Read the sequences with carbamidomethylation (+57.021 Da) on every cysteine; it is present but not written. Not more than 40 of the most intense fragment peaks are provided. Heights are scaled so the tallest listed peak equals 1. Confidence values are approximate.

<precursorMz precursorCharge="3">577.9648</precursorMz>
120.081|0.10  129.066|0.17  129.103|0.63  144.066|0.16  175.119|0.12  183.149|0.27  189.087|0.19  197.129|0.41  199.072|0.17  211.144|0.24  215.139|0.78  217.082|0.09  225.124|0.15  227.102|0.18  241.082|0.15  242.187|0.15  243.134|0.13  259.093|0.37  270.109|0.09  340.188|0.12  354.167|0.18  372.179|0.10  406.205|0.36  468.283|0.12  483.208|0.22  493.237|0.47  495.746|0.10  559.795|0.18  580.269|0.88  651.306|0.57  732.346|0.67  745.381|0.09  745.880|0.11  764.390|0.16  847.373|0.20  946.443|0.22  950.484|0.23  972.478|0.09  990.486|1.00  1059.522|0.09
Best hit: EIEELKPEIASSGSSR
Assignment confidence: 99%
Modifications: none | Elemental formula: C72H122N20O29 | Neutral mass: 1730.873 Da | Residues whose order the peaks leave open: E1-I2, E4-L5, P7-E8, G13-S15
Identified fragments:
- 990.486: y10
- 580.269: y6
- 215.139: a2
- 651.306: y7
- 493.237: y5
- 259.093: internal EE
- 406.205: y4
- 950.484: b8-H2O
- 483.208: b4-H2O
- 227.102: internal PE
- 354.167: b3-H2O
- 559.795: y11++
- 764.390: y8
- 242.187: internal LK
- 241.082: internal EE-H2O
- 225.124: b2-H2O
- 243.134: b2
- 468.283: internal ELKP
- 340.188: internal PEI
- 175.119: y1
- 745.880: y14++ iso1
- 495.746: y10++
- 372.179: b3
- 745.381: y14++
- 972.478: y10-H2O

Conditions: The proteins were cleaved with trypsin. The technique used to fragment the peptides was HCD.